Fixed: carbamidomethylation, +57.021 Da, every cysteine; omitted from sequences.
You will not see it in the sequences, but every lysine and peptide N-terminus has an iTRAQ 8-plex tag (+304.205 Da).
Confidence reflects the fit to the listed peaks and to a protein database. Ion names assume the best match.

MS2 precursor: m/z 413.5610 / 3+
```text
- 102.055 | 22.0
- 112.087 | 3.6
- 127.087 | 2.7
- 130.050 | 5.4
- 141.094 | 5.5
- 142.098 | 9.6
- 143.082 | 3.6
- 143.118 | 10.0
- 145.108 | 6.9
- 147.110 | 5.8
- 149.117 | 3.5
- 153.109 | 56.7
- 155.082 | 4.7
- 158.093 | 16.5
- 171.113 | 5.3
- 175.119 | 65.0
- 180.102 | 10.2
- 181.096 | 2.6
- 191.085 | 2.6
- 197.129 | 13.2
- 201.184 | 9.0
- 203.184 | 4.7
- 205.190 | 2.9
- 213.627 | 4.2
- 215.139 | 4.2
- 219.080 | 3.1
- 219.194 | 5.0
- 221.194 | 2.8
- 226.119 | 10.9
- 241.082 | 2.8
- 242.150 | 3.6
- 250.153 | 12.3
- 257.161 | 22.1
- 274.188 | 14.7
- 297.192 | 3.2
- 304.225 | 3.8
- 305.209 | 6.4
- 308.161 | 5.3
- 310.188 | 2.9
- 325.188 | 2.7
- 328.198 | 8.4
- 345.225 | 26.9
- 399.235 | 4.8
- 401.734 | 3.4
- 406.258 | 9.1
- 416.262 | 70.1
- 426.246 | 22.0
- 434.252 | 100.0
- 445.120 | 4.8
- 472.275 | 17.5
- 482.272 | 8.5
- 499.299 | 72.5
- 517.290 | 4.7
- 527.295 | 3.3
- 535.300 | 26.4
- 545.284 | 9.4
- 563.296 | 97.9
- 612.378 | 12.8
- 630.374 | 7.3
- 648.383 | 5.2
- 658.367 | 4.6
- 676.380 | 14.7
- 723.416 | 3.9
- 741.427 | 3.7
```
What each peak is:
102.055,immonium E
112.087,immonium R-NH3
143.082,int(AA)
143.118,int(AV-CO)
158.093,y1-NH3+
171.113,int(AV)
175.119,y1+
191.085,int(M(ox)A-CO)
219.080,int(M(ox)A)
242.150,int(AAV)
257.161,y2-NH3+
274.188,y2+
305.209,whole tag
328.198,y3-NH3+
345.225,y3+
399.235,y4-NH3+
406.258,a1+
416.262,y4+
434.252,b1+
499.299,y5-CH4SO+
535.300,a2+
545.284,b2-H2O+
563.296,b2+
612.378,y6-CH4SO+
648.383,a3+
658.367,b3-H2O+
676.380,b3+
741.427,y7-CH4SO+
Matches:
#1 EELM(ox)AAVR, probability 0.99
Modified residues: oxidation on M4; Formula: C45[13C]7H91N14[15N]O17S; Theoretical neutral mass: 1237.6643 Da; Precursor mass error: -2.5 ppm; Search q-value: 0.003; Measured neutral mass: 1237.661 Da; Order not fixed by the main ion series: none

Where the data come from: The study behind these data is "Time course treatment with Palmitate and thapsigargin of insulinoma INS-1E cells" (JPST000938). The sample originates from Rattus rattus. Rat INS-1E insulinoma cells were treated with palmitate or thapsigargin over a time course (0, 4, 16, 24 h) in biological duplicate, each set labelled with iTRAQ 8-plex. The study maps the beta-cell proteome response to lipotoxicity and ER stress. Recorded for this sample: material: INS-1E insulinoma cells; strain: INS-1E. The proteins underwent trypsin digestion. Acquisition details: instrument LTQ Orbitrap Velos, fragmentation HCD.